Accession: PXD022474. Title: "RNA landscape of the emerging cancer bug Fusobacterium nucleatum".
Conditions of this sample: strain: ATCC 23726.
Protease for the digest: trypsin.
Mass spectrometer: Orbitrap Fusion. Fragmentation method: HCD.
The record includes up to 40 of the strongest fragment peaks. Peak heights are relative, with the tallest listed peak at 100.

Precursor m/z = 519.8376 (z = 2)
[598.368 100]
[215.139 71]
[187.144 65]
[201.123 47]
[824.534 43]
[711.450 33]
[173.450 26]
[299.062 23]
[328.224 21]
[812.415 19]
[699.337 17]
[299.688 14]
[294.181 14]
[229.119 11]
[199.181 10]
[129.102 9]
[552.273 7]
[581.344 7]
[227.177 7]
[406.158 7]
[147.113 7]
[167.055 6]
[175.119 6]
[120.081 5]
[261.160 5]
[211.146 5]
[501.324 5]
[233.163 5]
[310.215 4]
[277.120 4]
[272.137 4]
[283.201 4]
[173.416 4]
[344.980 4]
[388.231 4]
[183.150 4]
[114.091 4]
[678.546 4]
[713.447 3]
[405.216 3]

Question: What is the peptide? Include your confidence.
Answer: TLILPLVNR
P(correct): 99%

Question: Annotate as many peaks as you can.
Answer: y1 +R (175.119); y3 +VN (388.231); y5 +PL (598.368); y5^2+ (299.688); y6 +L (711.450); y7 +I (824.534); b2 +TL (215.139); b3 +I (328.224); y2-NH3 (272.137); y5-NH3 (581.344); b3-H2O (310.215); a2 (187.144); int(LP-CO) (183.150); int(LI-CO) (199.181); int(LP) (211.146); int(LI) (227.177)

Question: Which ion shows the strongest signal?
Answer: Assignment for m/z 598.368: y5, i.e. the last 5 residues (PLVNR), charge 1+.

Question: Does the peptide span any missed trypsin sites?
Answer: Missed sites: 0.

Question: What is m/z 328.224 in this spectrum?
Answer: m/z 328.224: b3, the first 3 residues (TLI), charge 1+.